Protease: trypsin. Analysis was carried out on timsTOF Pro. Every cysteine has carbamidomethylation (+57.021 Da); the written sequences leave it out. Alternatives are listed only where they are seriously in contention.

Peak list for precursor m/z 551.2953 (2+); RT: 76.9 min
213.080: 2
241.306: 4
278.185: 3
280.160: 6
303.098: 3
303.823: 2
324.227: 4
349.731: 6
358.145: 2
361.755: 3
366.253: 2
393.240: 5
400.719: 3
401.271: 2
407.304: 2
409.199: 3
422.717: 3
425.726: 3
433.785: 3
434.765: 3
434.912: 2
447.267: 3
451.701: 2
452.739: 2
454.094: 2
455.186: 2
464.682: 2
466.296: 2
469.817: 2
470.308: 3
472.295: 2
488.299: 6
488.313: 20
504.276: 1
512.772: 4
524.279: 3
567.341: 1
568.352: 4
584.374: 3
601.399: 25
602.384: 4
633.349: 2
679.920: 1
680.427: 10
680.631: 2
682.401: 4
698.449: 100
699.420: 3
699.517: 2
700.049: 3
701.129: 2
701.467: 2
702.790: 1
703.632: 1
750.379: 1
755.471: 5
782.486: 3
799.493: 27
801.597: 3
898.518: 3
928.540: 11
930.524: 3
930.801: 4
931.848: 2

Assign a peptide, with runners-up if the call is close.
[Acetyl]-METPLSLLR
Probability: 99%

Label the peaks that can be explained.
[(303.098, "b2"), (349.731, "y6++"), (470.308, "y4-H2O"), (488.313, "y4"), (584.374, "y5-NH3"), (601.399, "y5"), (698.449, "y6"), (799.493, "y7"), (928.540, "y8")]

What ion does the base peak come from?
The m/z 698.449 peak is y6, meaning the last 6 residues (PLSLLR), charge 1+.

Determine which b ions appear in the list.
b2.

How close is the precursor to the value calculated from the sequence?
The calculated value is m/z 551.3023, and the resulting error is -12.6 ppm.

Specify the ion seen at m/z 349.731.
Identity of m/z 349.731: y6++ - the last 6 residues (PLSLLR), charge 2+.